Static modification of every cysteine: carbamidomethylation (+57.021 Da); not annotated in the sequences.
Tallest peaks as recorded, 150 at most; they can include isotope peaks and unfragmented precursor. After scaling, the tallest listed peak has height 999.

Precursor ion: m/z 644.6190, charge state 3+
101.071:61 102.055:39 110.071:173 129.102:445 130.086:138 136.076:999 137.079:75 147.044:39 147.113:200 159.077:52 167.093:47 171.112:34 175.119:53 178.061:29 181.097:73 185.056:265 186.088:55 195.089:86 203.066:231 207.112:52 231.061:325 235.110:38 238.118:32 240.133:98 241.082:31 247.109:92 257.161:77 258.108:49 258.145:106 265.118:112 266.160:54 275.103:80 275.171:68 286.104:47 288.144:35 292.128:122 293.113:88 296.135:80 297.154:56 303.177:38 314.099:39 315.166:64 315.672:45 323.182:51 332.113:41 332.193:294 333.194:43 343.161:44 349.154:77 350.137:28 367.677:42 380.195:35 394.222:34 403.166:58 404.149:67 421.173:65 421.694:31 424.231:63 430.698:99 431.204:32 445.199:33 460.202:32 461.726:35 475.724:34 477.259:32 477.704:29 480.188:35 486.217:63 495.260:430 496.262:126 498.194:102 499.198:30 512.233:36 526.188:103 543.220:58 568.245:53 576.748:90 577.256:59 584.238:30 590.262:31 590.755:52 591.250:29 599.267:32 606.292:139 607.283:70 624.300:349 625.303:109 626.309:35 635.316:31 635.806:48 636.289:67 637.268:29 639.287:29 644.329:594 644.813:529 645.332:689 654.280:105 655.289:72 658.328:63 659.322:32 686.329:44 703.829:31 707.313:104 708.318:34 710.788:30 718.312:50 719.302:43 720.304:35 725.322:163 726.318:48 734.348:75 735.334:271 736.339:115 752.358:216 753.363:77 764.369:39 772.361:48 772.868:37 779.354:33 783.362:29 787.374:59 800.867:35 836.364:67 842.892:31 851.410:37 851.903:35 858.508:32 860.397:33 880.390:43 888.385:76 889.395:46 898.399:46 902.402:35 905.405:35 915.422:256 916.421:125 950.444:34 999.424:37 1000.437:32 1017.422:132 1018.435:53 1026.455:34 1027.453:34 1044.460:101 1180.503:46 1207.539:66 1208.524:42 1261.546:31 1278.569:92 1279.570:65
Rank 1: DDTGHKAYEYQEYGQK (99%)
Modifications: none | Precursor mass error: +0.9 ppm | Bond coverage: 14 of 15 | Neutral mass: 1930.835 Da | Stretches of unproven order: none
Fragment assignments:
immonium Q 101.071
immonium E 102.055
immonium H 110.071
y1-H2O 129.102
y1-NH3 130.086
immonium Y 136.076
immonium Y isotope 137.079
y1 147.113
int. TG 159.077
int. GH-CO 167.093
int. GQ 186.088
int. GH 195.089
a2 203.066
int. AY-CO 207.112
b2 231.061
int. AY 235.110
y2-H2O 257.161
int. QE 258.108
y2-NH3 258.145
int. YE-CO 265.118
int. HK 266.160
int. YE-H2O 275.103
y2 275.171
int. YQ 292.128
int. YE 293.113
int. TGH 296.135
b3-H2O 314.099
y3-NH3 315.166
int. GHK 323.182
b3 332.113
y3 332.193
y3 isotope 333.194
int. YGQ 349.154
int. EYG 350.137
y6-H2O++ 367.677
int. GHKA 394.222
int. EYQ 421.173
int. TGHK 424.231
y4 495.260
y4 isotope 496.262
a5 498.194
a5 isotope 499.198
b5 526.188
int. YEYQ 584.238
b10++ 590.755
y5-H2O 606.292
y5-NH3 607.283
y5 624.300
y5 isotope 625.303
y5 2nd isotope 626.309
b6-NH3 637.268
b6 654.280
b6 isotope 655.289
y11++ 703.829
b7-H2O 707.313
b7-H2O isotope 708.318
b12-NH3++ 710.788
b12++ 719.302
b7 725.322
y6-H2O 734.348
y6-NH3 735.334
y6-NH3 isotope 736.339
y6 752.358
y6 isotope 753.363
y12++ 772.361
y12++ isotope 772.868
y13++ 800.867
y14-NH3++ 842.892
y14++ 851.410
a8 860.397
b8 888.385
b8 isotope 889.395
y7-NH3 898.399
y7 915.422
y7 isotope 916.421
b9-H2O 999.424
b9 1017.422
b9 isotope 1018.435
y8-H2O 1026.455
y8-NH3 1027.453
y8 1044.460
b10 1180.503
y9 1207.539
y10-NH3 1261.546
y10 1278.569
y10 isotope 1279.570

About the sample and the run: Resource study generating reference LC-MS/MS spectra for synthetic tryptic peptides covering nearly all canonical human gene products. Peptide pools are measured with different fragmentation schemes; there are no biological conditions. Sample conditions: run type: standard. The fragmentation method was HCD. These are synthetic peptides, not a digest.